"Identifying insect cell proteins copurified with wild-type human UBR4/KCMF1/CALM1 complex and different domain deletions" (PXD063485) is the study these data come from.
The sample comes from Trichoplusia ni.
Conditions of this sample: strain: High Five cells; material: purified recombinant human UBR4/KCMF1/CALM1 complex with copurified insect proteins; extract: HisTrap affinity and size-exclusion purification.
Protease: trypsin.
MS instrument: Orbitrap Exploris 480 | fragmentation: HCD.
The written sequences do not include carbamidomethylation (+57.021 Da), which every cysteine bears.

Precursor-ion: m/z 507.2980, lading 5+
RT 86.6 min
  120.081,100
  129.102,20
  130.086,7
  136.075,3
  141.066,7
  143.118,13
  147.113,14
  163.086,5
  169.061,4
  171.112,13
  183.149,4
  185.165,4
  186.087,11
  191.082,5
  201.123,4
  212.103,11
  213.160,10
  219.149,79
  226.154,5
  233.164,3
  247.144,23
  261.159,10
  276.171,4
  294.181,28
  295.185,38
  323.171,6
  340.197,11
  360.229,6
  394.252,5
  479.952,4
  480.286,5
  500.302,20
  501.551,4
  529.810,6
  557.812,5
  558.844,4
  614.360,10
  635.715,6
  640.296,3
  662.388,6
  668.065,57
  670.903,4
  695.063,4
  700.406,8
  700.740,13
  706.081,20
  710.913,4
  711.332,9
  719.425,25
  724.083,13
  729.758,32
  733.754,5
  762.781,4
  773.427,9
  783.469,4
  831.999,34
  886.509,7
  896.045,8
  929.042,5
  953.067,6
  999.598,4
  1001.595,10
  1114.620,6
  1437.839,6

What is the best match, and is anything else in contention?
VFVANPNKPKPILDILLRNQDK
Confidence: 99%

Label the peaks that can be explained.
- 120.081: Imm-F
- 129.102: y1-H2O
- 130.086: y1-NH3
- 143.118: internal-VA-CO
- 147.113: y1
- 171.112: internal-VA
- 186.087: internal-AN
- 212.103: internal-NP
- 219.149: a2
- 226.154: internal-KP
- 247.144: b2
- 340.197: internal-PNK
- 479.952: y12 3+
- 480.286: y12 3+ 13C
- 500.302: y8 2+
- 557.812: y9 2+
- 614.360: y10 2+
- 635.715: y16 3+
- 662.388: y11-NH3 2+
- 668.065: y17 3+
- 670.903: y11 2+
- 706.081: y18 3+
- 710.913: y12-NH3 2+
- 719.425: y12 2+
- 729.758: y19 3+
- 762.781: y20 3+
- 773.427: y6
- 783.469: y13 2+
- 831.999: y14 2+
- 886.509: y7
- 896.045: y15 2+
- 953.067: y16 2+
- 999.598: y8
- 1001.595: y17 2+
- 1114.620: y9
- 1437.839: y12